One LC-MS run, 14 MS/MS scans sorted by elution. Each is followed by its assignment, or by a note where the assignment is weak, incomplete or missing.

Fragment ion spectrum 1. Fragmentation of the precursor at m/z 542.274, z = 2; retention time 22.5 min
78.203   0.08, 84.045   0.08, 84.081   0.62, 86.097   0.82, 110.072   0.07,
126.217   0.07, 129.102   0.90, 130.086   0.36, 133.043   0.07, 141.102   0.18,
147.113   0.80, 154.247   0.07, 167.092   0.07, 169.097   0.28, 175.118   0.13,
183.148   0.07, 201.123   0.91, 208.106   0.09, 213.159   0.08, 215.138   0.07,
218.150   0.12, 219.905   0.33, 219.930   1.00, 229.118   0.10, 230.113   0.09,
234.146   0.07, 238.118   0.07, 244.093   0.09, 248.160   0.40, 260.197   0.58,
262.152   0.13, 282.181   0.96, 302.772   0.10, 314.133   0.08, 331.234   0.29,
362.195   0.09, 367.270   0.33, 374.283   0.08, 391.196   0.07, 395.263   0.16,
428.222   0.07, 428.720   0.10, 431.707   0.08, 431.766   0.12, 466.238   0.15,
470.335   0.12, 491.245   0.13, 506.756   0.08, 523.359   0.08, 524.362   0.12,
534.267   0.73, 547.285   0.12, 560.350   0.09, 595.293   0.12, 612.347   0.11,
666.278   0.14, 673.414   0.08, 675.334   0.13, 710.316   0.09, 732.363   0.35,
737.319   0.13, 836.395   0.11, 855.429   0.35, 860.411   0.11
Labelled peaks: 147.113 (y1 +K); 248.160 (y2 +T); 612.347 (y5 +H[+57.0215]AV); 855.429 (y7 +DQ); 428.222 (y7++); 229.118 (b2 +DI); 666.278 (b5 +DQH[+57.0215]); 737.319 (b6 +A); 836.395 (b7 +V); 129.102 (y1-H2O); 130.086 (y1-NH3); 362.195 (y6-NH3++); 201.123 (a2); 466.238 (int(H[+57.0215]AVT)); 84.045 (Imm-Q-NH3); 84.081 (Imm-K-NH3); 86.097 (Imm-L/I); 110.072 (Imm-H)
Best match: DIDQH[+57.0215]AVTK (0.75)

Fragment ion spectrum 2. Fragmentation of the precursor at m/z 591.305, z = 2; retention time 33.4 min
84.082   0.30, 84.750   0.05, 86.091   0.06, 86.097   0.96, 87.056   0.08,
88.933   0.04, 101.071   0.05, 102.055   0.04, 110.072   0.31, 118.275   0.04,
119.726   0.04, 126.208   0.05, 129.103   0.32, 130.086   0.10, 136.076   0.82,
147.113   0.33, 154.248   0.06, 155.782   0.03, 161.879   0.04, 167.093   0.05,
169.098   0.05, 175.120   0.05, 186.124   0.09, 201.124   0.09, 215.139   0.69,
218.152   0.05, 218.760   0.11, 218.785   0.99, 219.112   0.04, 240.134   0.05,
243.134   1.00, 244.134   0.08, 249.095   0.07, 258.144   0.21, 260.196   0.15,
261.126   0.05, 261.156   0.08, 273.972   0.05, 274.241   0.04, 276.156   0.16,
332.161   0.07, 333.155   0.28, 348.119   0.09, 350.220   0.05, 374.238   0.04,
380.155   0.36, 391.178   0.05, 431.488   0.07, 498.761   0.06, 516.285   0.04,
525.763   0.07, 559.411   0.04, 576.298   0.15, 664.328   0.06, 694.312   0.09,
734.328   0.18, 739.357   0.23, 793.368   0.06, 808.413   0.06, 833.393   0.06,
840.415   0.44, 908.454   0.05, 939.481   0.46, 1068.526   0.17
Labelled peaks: 147.113 (y1 +K); 276.156 (y2 +E); 391.178 (y3 +D); 576.298 (y4 +K[+57.0215]); 739.357 (y5 +Y); 840.415 (y6 +T); 939.481 (y7 +V); 1068.526 (y8 +E); 243.134 (b2 +IE); 129.103 (y1-H2O); 130.086 (y1-NH3); 258.144 (y2-H2O); 525.763 (y8-H2O++); 215.139 (a2); 201.124 (int(VT)); 84.082 (Imm-K-NH3); 86.097 (Imm-L/I); 102.055 (Imm-E); 136.076 (Imm-Y)
Best match: IEVTYK[+57.0215]DEK (0.75)

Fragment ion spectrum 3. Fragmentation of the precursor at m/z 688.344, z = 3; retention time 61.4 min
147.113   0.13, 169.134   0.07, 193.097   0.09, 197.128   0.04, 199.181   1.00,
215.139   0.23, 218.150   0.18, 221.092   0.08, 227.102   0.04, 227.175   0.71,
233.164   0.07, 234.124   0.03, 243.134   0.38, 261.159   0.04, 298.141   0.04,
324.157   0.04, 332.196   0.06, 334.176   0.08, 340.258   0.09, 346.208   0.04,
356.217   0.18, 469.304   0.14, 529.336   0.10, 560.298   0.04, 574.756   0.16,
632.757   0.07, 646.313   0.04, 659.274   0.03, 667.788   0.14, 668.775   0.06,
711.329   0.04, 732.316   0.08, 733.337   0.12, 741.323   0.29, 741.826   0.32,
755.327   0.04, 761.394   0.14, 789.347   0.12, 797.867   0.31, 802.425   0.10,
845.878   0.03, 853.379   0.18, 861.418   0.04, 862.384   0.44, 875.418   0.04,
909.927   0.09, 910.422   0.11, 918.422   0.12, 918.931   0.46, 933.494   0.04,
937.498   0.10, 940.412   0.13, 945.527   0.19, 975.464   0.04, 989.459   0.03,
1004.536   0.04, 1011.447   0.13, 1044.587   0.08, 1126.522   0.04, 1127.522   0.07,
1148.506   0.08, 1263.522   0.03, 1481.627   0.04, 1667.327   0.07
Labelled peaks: 147.113 (y1 +K); 218.150 (y2 +A); 346.208 (y3 +Q); 646.313 (y7); 733.337 (y8 +S); 861.418 (y9 +Q); 918.422 (y10 +G); 989.459 (y11 +A); 1126.522 (y12 +H); 1263.522 (y13 +D[+21.9819]); 667.788 (y14++ +A); 1481.627 (y15 +F); 741.323 (y15++); 797.867 (y16++ +I); 862.384 (y17++ +E); 918.931 (y18++ +I); 975.464 (y19++ +L); 227.175 (b2 +LL); 340.258 (b3 +I); 469.304 (b4 +E); 937.498 (b8); 659.274 (y14-NH3++); 732.316 (y15-H2O++); 789.347 (y16-NH3++); 853.379 (y17-H2O++); 909.927 (y18-H2O++); 910.422 (y18-NH3++); 199.181 (a2); 215.139 (int(IE-CO)); 233.164 (int(IF-CO)); 243.134 (int(IE)); 261.159 (int(IF)); 332.196 (int(IFA)); 356.217 (int(LIE)); 741.826 (y15++ M+1)
Best match: LLIEIFADHAGQSGGGEQAK with a sodium ion in place of a proton (+21.982 Da); the site is not settled (0.90)

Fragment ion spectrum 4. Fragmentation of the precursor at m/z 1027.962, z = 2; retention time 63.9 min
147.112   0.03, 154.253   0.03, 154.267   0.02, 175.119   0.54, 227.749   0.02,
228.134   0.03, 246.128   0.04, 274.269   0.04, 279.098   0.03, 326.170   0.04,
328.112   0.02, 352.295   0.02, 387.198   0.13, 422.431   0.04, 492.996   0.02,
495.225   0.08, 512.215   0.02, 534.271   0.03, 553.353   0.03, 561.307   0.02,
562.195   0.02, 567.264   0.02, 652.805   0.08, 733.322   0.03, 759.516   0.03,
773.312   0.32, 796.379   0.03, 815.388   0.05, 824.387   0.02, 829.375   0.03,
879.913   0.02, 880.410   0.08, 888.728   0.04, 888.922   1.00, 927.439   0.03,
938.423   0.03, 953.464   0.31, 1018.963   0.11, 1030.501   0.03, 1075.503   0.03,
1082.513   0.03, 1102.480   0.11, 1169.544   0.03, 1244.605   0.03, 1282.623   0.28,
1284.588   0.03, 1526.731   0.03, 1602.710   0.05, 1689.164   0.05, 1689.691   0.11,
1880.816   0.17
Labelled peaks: 175.119 (y1 +R); 387.198 (y3 +PD); 534.271 (y4 +F); 953.464 (y8); 1082.513 (y9 +E); 1169.544 (y10 +S); 1282.623 (y11 +I); 815.388 (y14++ +PLD[+21.9819]); 888.922 (y15++ +F); 279.098 (b2 +YD); 773.312 (b6); 1102.480 (b9 +ISE); 1880.816 (b16); 879.913 (y15-H2O++); 880.410 (y15-NH3++); 1018.963 (prec-H2O++); 495.225 (int(FPLD[+21.9819]))
Best match: YDFPLDISEPHNAFPDR + a sodium ion in place of a proton (+21.982 Da) (site open) (0.90)
Protein match: Larval serum protein 1 gamma chain (Lsp1gamma, P11997)

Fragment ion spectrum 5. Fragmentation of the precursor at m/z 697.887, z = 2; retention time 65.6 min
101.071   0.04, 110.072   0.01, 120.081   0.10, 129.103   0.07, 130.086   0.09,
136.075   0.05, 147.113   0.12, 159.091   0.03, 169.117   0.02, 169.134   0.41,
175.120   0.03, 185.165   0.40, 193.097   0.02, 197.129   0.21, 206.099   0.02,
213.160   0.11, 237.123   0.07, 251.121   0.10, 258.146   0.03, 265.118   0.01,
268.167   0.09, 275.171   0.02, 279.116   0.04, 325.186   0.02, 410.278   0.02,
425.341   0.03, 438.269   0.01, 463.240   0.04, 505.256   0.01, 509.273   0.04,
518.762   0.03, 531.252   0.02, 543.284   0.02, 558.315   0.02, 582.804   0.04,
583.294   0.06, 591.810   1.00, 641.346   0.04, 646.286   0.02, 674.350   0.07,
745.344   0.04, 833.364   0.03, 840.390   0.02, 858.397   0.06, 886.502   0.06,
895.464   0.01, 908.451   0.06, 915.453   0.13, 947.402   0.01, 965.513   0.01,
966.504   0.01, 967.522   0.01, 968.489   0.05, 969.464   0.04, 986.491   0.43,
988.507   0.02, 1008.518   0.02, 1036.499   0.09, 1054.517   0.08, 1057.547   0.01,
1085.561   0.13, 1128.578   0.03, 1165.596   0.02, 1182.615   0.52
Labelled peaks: 147.113 (y1 +K); 275.171 (y2 +Q); 509.273 (y4 +SF); 646.286 (y5 +D[+21.9819]); 745.344 (y6 +V); 915.453 (y8 +GL); 986.491 (y9 +A); 1085.561 (y10 +V); 543.284 (y10++); 1182.615 (y11 +P); 591.810 (y11++); 641.346 (y12++ +V); 213.160 (b2 +LV); 886.502 (b9); 129.103 (y1-H2O); 130.086 (y1-NH3); 258.146 (y2-NH3); 968.489 (y9-H2O); 969.464 (y9-NH3); 1165.596 (y11-NH3); 582.804 (y11-H2O++); 583.294 (y11-NH3++); 185.165 (a2); 169.134 (int(VP-CO)); 197.129 (int(VP)); 268.167 (int(PVA)); 325.186 (int(PVAG)); 438.269 (int(PVAGL)); 101.071 (Imm-Q); 120.081 (Imm-F)
Best match: LVPVAGLVDSFQK with a sodium ion in place of a proton (+21.982 Da); the site is not settled (0.90)
Protein match: ATP synthase subunit d, mitochondrial (ATPsynD, Q24251)

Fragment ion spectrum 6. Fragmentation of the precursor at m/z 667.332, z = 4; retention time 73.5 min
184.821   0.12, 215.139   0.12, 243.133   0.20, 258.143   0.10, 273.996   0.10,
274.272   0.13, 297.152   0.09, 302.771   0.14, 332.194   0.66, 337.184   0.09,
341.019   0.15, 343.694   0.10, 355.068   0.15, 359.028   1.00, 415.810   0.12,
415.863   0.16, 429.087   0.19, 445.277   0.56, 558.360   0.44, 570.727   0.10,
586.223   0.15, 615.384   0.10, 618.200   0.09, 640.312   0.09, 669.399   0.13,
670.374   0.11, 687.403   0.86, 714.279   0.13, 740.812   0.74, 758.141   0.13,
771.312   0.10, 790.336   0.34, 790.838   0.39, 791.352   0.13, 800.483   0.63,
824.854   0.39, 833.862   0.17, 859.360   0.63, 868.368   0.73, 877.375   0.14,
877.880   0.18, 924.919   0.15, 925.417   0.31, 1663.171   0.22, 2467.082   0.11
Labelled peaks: 332.194 (y3 +GQK); 445.277 (y4 +L); 558.360 (y5 +I); 687.403 (y6 +E); 800.483 (y7 +L); 586.223 (b5); 714.279 (b7 +GA); 771.312 (b8 +G); 740.812 (b14++); 790.336 (b15++ +V); 833.862 (b16++ +S); 877.375 (b17++ +S); 258.143 (y2-NH3); 669.399 (y6-H2O); 670.374 (y6-NH3); 824.854 (b16-H2O++); 868.368 (b17-H2O++); 924.919 (b18-H2O++); 215.139 (int(IE-CO)); 243.133 (int(IE)); 790.838 (b15++ M+1); 877.880 (b17++ M+1); 925.417 (b18-H2O++ M+1)
Best match: AFDHDGAGSIEH[+57.0215]ADVSSILEILGQK (0.50); alternatively AFDHDGAGSIE[+57.0215]HADVSSILEILGQK (0.15)

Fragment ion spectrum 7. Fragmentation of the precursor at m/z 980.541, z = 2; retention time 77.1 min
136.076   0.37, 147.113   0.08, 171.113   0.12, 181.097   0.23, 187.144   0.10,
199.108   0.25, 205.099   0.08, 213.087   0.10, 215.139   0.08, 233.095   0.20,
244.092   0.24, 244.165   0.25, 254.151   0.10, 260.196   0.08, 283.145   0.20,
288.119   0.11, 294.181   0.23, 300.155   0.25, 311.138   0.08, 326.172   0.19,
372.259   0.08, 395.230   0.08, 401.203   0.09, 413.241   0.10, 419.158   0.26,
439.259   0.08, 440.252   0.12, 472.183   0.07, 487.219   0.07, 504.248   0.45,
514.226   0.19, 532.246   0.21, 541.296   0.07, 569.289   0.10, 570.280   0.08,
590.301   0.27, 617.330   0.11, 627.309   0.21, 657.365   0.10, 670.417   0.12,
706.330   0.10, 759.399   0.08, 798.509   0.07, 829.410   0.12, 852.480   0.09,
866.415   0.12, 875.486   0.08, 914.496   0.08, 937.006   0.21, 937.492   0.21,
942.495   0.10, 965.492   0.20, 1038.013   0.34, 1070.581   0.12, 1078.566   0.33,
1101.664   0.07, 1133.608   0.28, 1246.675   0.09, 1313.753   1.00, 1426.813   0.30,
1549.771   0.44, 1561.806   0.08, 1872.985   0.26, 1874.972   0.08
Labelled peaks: 147.113 (y1 +K); 244.165 (y2 +P); 372.259 (y3 +K); 875.486 (y7); 1101.664 (y9 +IL); 1313.753 (y11 +PD); 657.365 (y11++); 1426.813 (y12 +L); 233.095 (b2 +MT); 419.158 (b4 +EG); 532.246 (b5 +I); 514.226 (b5-H2O); 627.309 (b6-H2O); 205.099 (a2); 504.248 (a5); 288.119 (int(TEG)); 300.155 (int(EGI)); 326.172 (int(LPD)); 401.203 (int(TEGI)); 413.241 (int(EGIL))
Best match: MTEGILPDILFNELKPK via the M+2 peak (0.99)
Theoretical neutral mass: 1957.0594 Da
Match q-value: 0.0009
Protein match: Peroxisomal multifunctional enzyme type 2 (Mfe2, Q9VXJ0)

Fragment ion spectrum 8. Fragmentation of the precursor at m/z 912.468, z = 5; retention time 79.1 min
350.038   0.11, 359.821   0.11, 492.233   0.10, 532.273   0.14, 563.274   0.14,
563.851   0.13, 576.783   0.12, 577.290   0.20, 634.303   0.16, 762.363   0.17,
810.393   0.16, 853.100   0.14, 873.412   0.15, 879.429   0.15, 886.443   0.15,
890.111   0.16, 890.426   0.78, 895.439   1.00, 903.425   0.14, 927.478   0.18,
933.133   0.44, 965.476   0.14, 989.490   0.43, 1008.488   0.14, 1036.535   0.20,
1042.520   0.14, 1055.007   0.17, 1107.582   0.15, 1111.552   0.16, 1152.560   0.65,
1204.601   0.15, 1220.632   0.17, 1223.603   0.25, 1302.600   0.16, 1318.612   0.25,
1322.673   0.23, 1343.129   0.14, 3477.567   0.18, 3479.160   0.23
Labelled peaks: 492.233 (y4); 563.274 (y5 +A); 634.303 (y6 +A); 762.363 (y7 +Q); 890.426 (y8 +Q); 989.490 (y9 +V); 1204.601 (y11 +SQ); 1318.612 (y12 +N); 895.439 (b23+++); 933.133 (b24+++ +L)
Best match: LNALHEQLQSVHVYDEHIAQTEQLLITLNSQVQQAAEESK via the M+3 peak (0.30); alternatively LN[+0.9840]ALHEQLQSVHVYDEHIAQTEQLLITLNSQVQQAAEESK via the M+2 peak (0.30); alternatively LNALHEQLQ[+0.9840]SVHVYDEHIAQTEQLLITLNSQVQQAAEESK via the M+2 peak (0.05); alternatively LNALHEQLQSVHVYDEHIAQ[+0.9840]TEQLLITLNSQVQQAAEESK via the M+2 peak (0.05)

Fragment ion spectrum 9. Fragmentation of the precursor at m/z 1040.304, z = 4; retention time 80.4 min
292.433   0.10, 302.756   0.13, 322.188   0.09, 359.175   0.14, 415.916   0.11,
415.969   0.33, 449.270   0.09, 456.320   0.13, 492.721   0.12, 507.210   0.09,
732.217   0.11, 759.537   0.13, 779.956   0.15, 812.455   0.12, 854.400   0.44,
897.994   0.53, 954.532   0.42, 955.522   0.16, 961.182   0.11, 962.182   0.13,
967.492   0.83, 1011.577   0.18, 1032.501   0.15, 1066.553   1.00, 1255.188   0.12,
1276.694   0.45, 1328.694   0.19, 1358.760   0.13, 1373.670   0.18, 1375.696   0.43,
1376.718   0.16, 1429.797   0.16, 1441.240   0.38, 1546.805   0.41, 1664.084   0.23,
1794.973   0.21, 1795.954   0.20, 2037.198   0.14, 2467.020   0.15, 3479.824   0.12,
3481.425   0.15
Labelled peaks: 456.320 (y4); 1794.973 (y15); 897.994 (y15++); 954.532 (y16++ +I); 1441.240 (y24++); 961.182 (y24+++); 854.400 (b8); 967.492 (b9 +L); 1066.553 (b10 +V); 1276.694 (b12 +PL)
Best match: HGITQTSELVPLPEFC[+57.0215]AQQIIPELERPNINEFPVLK via the M+1 peak (0.50)

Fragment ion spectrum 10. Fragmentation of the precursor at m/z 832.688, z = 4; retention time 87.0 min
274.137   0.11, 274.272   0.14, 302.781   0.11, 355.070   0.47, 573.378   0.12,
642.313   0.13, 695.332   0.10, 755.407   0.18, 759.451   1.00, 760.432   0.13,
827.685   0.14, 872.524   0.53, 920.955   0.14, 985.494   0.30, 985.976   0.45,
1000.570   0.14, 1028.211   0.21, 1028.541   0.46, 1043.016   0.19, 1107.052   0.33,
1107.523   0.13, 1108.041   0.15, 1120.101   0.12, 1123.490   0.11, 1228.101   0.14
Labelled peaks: 573.378 (y5); 759.451 (y7 +GE); 872.524 (y8 +L); 1000.570 (y9 +Q); 1028.211 (y26+++); 695.332 (b18+++); 1107.052 (b19++ +E); 827.685 (prec-H2O++++); 1028.541 (y26+++ M+1)
Best match: SGVPNLNDHEAIERYFLQEIQLGETLIAR via the M+2 peak (0.30); alternatively SGVPNLN[+0.9840]DHEAIERYFLQEIQLGETLIAR via the M+1 peak (0.25); alternatively SGVPN[+0.9840]LNDHEAIERYFLQEIQLGETLIAR via the M+1 peak (0.25); alternatively SGVPNLNDHEAIERYFLQ[+0.9840]EIQLGETLIAR via the M+1 peak (0.05)
Protein match: LD34461p (Tom20, Q95RF6)

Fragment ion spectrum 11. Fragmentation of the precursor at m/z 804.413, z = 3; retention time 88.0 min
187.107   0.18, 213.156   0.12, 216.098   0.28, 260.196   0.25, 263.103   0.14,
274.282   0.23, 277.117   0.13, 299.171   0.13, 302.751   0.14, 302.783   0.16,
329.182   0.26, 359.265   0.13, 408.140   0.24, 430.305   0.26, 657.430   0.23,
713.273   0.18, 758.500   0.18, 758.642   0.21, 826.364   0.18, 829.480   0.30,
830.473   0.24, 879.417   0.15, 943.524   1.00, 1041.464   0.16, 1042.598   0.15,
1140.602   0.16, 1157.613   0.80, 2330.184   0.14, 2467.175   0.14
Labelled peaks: 260.196 (y2 +LK); 359.265 (y3 +V); 430.305 (y4 +A); 657.430 (y6 +VQ); 829.480 (y8 +GD); 943.524 (y9 +N); 1042.598 (y10 +V); 1157.613 (y11 +D); 713.273 (b6); 826.364 (b7 +L); 1041.464 (b9 +SQ); 1140.602 (y11-NH3); 216.098 (int(SQ)); 263.103 (int(DF)); 299.171 (int(VQA)); 329.182 (int(LSQ)); 408.140 (int(YED))
Best match: SAYEDFLSQLVDVNGDVQAVLK via the M+1 peak (0.99)
Theoretical neutral mass: 2409.2064 Da
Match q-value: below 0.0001

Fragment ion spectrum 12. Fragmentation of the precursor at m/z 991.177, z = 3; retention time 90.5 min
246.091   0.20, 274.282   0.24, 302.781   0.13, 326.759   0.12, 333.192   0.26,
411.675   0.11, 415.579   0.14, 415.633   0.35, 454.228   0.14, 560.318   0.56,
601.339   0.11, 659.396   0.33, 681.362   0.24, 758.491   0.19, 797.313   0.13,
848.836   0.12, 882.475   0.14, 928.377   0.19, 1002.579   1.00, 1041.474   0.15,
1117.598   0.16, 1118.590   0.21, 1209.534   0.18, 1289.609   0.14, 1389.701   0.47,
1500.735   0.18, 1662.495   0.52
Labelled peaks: 333.192 (y2 +WK); 560.318 (y4 +NI); 659.396 (y5 +V); 1002.579 (y8 +PFV); 1117.598 (y9 +D); 1389.701 (y12 +GSQ); 246.091 (b2 +NM); 928.377 (b8); 1041.474 (b9 +I); 1500.735 (y13-NH3); 797.313 (b7-NH3); 1209.534 (b11-H2O); 454.228 (int(PLNE))
Best match: NMDPLNENIVSLLQGSQDPFVVNIWK via the M+1 peak (0.90)
Theoretical neutral mass: 2969.4957 Da
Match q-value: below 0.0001

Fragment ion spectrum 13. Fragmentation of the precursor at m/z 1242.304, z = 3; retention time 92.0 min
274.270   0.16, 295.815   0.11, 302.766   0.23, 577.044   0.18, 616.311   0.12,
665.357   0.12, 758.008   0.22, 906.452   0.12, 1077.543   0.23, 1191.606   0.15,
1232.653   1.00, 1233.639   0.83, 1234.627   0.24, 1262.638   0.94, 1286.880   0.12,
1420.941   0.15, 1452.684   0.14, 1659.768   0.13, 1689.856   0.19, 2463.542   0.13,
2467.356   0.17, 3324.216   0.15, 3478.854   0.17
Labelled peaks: 665.357 (y6); 1232.653 (y11); 1689.856 (y15); 906.452 (b8); 1191.606 (b11 +VDA); 1262.638 (b12 +A)
Best match: VDVLQVHDVDAAPSLDM[+15.9949]VLNETIPVLEEYVQAGK via the M+2 peak (0.60)

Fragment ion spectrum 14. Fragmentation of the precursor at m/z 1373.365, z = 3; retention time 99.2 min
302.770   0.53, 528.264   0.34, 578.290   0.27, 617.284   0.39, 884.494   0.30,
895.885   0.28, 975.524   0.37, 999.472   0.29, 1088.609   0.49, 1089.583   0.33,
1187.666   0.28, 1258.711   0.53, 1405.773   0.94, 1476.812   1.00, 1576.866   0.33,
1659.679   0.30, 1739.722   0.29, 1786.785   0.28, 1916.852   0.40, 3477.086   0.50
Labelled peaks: 975.524 (y8); 1088.609 (y9 +L); 1187.666 (y10 +V); 1258.711 (y11 +A); 1405.773 (y12 +F); 1476.812 (y13 +A); 1786.785 (b15); 578.290 (b10-H2O++); 528.264 (int(PTTLD))
Best match: VLSEMLDC[+57.0215]KPFFFGDEPTTLDVVAFAVLSQLHYLSK via the M+1 peak (0.60)

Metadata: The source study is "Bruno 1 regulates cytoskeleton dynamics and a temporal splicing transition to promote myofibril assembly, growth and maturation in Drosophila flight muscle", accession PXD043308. The sample is from Drosophila melanogaster. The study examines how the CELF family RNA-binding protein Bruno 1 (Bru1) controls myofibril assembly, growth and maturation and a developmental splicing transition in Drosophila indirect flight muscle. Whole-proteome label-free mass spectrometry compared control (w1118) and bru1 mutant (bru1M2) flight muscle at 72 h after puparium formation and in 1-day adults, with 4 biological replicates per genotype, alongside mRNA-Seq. For digestion, trypsin was used. These are HCD spectra acquired on Q Exactive HF.